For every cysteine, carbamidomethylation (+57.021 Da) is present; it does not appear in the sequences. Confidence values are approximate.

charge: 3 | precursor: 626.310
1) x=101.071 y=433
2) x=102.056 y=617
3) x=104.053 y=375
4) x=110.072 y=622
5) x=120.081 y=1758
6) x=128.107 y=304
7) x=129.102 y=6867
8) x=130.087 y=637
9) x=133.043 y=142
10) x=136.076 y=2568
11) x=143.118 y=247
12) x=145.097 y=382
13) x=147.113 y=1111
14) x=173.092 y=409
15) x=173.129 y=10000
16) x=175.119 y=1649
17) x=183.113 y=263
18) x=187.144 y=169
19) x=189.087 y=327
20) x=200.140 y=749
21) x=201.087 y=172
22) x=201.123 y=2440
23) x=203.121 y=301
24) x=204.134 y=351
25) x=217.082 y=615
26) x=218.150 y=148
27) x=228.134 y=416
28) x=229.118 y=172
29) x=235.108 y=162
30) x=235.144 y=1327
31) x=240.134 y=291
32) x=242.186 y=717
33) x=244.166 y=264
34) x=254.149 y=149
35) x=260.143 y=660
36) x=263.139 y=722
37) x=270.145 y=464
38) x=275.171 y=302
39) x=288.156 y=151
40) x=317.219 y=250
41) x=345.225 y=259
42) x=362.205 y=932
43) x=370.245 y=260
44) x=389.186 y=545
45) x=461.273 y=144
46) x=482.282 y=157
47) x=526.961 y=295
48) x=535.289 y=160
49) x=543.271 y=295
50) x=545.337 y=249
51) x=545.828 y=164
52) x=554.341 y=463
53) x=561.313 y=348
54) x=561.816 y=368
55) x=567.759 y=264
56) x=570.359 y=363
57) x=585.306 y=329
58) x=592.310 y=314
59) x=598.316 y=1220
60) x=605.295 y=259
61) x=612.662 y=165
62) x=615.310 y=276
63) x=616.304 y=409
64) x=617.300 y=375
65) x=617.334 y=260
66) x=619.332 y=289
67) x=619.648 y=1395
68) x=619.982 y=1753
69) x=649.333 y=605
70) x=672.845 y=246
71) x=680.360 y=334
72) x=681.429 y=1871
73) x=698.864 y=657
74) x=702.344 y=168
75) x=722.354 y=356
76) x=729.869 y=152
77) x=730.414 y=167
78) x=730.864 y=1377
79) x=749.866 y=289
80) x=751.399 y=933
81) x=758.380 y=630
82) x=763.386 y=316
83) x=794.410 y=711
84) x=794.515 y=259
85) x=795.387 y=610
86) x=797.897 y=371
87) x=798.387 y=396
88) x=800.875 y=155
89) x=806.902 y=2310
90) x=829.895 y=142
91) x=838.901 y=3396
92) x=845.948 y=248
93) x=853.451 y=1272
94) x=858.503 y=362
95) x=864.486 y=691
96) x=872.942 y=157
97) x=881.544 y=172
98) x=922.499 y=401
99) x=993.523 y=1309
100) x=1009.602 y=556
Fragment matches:
E immonium 102.056
M immonium 104.053
F immonium 120.081
y1-H2O 129.102
y1-NH3 130.087
Y immonium 136.076
y1 147.113
y4-NH3^2+ 173.092
a2 173.129
b2-H2O 183.113
int(SE-CO) 189.087
y2-H2O 200.140
b2 201.123
int(SE) 217.082
y2 218.150
b3-H2O 270.145
y3 275.171
b3 288.156
y4 362.205
y5 461.273
y10^2+ 535.289
y11^2+ 592.310
y12-CH4SO^2+ 617.334
y12^2+ 649.333
y13-CH4SO^2+ 698.864
y13-NH3^2+ 722.354
y8-CH4SO 730.414
y13^2+ 730.864
y14-CH4SO^2+ 763.386
y8 794.410
y14^2+ 795.387
y15-CH4SO^2+ 806.902
y15-H2O^2+ 829.895
y15^2+ 838.901
y9-CH4SO 858.503
y9 922.499
Proposed peptide: SLSEYNNFKSM[Oxidation]VVSGAK (99%)
Modifications: oxidation on M11
Elemental formula: C81H129N21O28S
Calculated mass: 1875.9037 Da
Matched intensity: 58%
Bonds covered: 13 of 16
From protein: DNA-directed RNA polymerase II subunit RPB1 (POLR2A, P24928)
Location: 759-775
Taxon: Homo sapiens

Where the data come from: In terms of species, the sample is from Homo sapiens. Sample conditions: strain: K562; material: nuclear fraction; extract: total protein; method: nanoLC-MS/MS Q Exactive Plus, data-dependent. Digestion protease: trypsin. Peptides were fragmented with HCD.